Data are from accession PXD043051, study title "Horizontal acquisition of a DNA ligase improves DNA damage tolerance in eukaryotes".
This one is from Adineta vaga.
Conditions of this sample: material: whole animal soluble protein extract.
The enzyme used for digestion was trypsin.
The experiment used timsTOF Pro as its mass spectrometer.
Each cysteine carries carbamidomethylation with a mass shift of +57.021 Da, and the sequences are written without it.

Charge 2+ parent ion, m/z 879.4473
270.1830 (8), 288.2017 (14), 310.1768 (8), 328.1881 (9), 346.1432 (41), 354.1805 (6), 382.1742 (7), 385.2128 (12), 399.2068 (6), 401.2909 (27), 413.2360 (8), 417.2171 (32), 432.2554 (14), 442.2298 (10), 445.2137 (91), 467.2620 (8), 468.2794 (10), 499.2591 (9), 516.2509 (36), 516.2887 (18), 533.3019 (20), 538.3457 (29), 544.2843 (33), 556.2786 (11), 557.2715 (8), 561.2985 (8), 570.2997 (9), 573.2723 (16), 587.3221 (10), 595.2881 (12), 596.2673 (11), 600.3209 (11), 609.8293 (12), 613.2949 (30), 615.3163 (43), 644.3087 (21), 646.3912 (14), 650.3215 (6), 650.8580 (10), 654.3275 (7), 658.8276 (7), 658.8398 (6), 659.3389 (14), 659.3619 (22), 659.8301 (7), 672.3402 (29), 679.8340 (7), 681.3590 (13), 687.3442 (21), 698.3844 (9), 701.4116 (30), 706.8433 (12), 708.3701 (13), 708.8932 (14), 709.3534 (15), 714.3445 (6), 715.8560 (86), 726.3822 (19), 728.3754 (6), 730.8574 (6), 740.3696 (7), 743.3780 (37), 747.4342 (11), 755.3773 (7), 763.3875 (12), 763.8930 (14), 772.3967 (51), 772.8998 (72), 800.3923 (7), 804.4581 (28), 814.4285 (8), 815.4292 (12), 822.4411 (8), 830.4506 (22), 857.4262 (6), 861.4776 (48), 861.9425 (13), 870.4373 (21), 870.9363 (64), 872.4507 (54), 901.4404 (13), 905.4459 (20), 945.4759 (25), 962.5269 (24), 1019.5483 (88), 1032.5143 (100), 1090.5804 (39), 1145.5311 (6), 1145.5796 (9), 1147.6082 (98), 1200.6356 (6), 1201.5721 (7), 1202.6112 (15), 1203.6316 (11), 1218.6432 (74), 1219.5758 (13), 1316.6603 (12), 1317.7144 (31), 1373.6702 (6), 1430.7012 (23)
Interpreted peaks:
ion	m/z
y2 +IR	288.2017
y3 +I	401.2909
y4 +H	538.3457
y5 +Y	701.4116
y6 +E	830.4506
y7 +D	945.4759
y8 +S	1032.5143
y9 +I	1145.5796
y10 +G	1202.6112
y11 +N	1316.6603
y11(2+)	658.8276
y12 +G	1373.6702
y12(2+)	687.3442
y13 +G	1430.7012
y13(2+)	715.8560
y14(2+) +L	772.3967
b3 +DVL	328.1881
b4 +G	385.2128
b5 +G	442.2298
b6 +N	556.2786
b7 +G	613.2949
b8 +I	726.3822
y11-NH3(2+)	650.3215
y13-H2O(2+)	706.8433
y14-H2O(2+)	763.3875
y14-NH3(2+)	763.8930
b3-H2O	310.1768
b7-H2O	595.2881
b7-NH3	596.2673
b8-H2O	708.3701
b8-NH3	709.3534
a8	698.3844
prec-H2O(2+)	870.4373
prec-NH3(2+)	870.9363
internal VLG	270.1830
y14(2+) isotope	772.8998
Sequences that fit:
1. DVLGGNGISDEYHIIR, very high, 99%
Modifications: none | Error: +3.2 ppm | Intensity explained: 39% | Bonds covered: 13 of 15 | Neutral mass: 1756.880 Da